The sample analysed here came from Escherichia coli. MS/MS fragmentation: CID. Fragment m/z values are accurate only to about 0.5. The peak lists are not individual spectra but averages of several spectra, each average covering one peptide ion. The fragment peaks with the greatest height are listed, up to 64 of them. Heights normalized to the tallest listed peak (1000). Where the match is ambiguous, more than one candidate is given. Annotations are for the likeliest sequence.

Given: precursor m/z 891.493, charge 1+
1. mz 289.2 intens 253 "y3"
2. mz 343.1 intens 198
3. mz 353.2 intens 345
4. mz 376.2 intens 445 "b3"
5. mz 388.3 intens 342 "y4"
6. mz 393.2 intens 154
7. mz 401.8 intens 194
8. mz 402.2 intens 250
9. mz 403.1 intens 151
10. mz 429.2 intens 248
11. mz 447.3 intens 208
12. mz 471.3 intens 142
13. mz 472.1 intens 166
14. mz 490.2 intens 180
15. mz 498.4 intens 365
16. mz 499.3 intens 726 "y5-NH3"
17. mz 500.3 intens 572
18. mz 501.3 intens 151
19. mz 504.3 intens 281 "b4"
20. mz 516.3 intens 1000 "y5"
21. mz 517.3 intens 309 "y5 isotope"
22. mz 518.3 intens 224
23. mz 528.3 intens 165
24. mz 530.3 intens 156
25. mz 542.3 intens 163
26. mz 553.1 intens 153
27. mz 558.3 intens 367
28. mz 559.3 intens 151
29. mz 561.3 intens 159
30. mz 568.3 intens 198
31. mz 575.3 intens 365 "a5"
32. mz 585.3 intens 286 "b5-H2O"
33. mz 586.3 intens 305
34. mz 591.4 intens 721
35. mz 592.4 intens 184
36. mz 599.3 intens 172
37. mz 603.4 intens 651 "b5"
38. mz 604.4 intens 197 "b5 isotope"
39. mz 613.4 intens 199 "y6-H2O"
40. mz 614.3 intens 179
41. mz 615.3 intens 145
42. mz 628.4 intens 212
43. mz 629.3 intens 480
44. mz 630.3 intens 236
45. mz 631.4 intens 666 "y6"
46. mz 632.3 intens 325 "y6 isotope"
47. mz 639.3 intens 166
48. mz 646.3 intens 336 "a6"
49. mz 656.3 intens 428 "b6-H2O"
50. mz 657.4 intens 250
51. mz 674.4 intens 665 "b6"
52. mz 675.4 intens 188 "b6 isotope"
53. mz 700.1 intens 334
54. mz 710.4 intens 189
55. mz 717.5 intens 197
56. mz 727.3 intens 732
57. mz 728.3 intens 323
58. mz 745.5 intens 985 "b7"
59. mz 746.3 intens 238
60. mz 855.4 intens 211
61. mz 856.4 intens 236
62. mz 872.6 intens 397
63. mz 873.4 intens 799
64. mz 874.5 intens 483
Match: FLDQVAAK (99%)
Chemical formula: C41H66N10O12; Protein match: Lysine--tRNA ligase (lysS, P0A8N3); Order not shown by the fragments: F1-L2